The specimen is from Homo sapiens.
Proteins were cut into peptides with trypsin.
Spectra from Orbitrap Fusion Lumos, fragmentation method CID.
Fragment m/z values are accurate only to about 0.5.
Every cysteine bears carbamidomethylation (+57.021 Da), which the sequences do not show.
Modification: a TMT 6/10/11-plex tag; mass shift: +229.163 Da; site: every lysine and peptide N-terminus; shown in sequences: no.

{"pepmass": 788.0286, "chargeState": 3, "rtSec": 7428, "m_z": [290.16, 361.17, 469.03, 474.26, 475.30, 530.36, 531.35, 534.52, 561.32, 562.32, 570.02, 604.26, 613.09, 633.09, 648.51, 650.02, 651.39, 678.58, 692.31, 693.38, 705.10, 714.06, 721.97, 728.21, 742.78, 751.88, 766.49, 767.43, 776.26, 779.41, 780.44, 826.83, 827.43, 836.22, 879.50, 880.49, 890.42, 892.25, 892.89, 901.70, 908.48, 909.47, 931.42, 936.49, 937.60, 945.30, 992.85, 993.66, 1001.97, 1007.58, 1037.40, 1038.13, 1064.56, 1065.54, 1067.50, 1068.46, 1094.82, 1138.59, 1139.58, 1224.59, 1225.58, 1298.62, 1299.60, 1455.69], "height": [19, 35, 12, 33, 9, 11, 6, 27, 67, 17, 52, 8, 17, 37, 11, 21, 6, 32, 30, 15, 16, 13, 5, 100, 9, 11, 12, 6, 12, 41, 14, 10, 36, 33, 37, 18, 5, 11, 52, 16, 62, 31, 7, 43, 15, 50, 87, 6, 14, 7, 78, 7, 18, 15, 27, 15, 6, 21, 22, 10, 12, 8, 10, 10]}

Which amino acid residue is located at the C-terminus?
Arginine (R)

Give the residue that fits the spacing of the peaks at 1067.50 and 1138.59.
The gap amounts to 71.09; the matching residue is alanine (A) at residue mass 71.04.

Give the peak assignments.
- y2, 290.16
- y3, 361.17
- y4, 474.26
- y5, 561.32
- y6, 692.31
- y7, 779.41
- y8, 908.48
- y9, 1007.58
- y10, 1064.56
- y11, 1224.59
- y11^2+, 613.09
- y12^2+, 648.51
- y13^2+, 714.06
- y14^2+, 742.78
- b4, 651.39
- b5, 766.49
- b6, 879.50
- b7, 936.49
- b8, 1067.50
- b8^2+, 534.52
- b9, 1138.59
- b9^2+, 570.02
- b10, 1298.62
- b10^2+, 650.02
- b11^2+, 678.58
- b12^2+, 728.21
- b14^2+, 836.22
- b15^2+, 901.70
- b16^2+, 945.30
- b18^2+, 1037.40
- b19^2+, 1094.82
- y8-H2O, 890.42
- b14-H2O^2+, 826.83
- y11-NH3^2+ or y11-H2O^2+, 604.26
- y4 iso1, 475.30
- y5 iso1, 562.32
- y6 iso1, 693.38
- b5 iso1, 767.43
- y7 iso1, 780.44
- b6 iso1, 880.49
- y8 iso1, 909.47
- b7 iso1, 937.60
- y10 iso1, 1065.54
- b8 iso1, 1068.46

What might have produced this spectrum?
* NGSYDIGMACGVESMSLADR	99%

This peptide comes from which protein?
3-ketoacyl-CoA thiolase, peroxisomal (ACAA1, P09110), residues 139 to 158.

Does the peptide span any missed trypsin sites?
It has none.

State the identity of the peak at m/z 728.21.
At m/z 728.21: b12^2+, corresponding to the first 12 residues (NGSYDIGMACGV), charge 2+.